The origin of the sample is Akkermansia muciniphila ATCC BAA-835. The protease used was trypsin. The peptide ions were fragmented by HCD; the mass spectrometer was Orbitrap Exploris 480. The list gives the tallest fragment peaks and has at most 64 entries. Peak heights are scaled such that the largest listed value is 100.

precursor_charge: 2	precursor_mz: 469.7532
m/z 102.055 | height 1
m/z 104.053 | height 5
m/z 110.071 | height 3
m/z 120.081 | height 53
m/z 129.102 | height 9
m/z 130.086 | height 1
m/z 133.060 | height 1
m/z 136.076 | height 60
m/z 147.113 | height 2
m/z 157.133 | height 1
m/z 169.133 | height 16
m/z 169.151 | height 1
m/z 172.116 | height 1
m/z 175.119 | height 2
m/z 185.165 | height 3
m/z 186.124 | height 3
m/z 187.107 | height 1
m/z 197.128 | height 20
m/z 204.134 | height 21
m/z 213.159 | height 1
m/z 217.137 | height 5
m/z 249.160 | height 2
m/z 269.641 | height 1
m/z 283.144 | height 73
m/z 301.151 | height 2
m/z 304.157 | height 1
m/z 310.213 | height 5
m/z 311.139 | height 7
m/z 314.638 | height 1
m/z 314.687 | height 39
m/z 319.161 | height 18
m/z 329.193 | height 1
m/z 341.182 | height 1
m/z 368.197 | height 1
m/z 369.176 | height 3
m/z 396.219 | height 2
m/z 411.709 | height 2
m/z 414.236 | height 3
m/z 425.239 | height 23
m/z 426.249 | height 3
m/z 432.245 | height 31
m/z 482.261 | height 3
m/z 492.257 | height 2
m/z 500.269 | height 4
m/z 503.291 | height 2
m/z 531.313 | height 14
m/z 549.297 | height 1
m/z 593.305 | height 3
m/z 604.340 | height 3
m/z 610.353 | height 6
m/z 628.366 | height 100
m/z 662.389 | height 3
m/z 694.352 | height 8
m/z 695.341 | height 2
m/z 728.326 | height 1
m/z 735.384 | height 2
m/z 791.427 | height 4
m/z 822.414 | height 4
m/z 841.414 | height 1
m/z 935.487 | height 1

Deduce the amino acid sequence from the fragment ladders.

From precursor m/z 469.7532 and charge 2+, the neutral mass comes to 937.492 Da.

Reading from the C-terminal end, the y series starts at water plus a proton (19.018):
y1 147.113: +128.095 = K
y2 204.134: +57.021 = G
y3 319.161: +115.027 = D
y4 432.245: +113.084 = L/I
y5 531.313: +99.068 = V
y6 628.366: +97.053 = P
y7 791.427: +163.061 = Y
Gap from the last y ion to MH+: 147.07 = F

FYPVIDGK, calculated mass 937.491 Da, is the peptide that was matched. Telling L from I takes more than these masses.

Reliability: 99%
Peak annotations:
m/z 147.11: y1
m/z 204.13: y2
m/z 319.16: y3
m/z 432.25: y4
m/z 531.31: y5
m/z 628.37: y6
m/z 314.69: y6^2+
m/z 791.43: y7
m/z 396.22: y7^2+
m/z 311.14: b2
m/z 129.10: y1-H2O
m/z 130.09: y1-NH3
m/z 186.12: y2-H2O
m/z 187.11: y2-NH3
m/z 301.15: y3-H2O
m/z 414.24: y4-H2O
m/z 610.35: y6-H2O
m/z 283.14: a2
m/z 169.13: PV-CO internal
m/z 185.17: VI-CO internal
m/z 197.13: PV internal
m/z 213.16: VI internal
m/z 310.21: PVI internal
m/z 425.24: PVID internal
m/z 482.26: PVIDG internal
m/z 120.08: immonium F
m/z 136.08: immonium Y
Probably mixed in: MKHMEAIVLSMTAKER (4+), giving y1 175.12, y4 503.29, y5 604.34, b6 728.33, y6 735.38, y7 822.41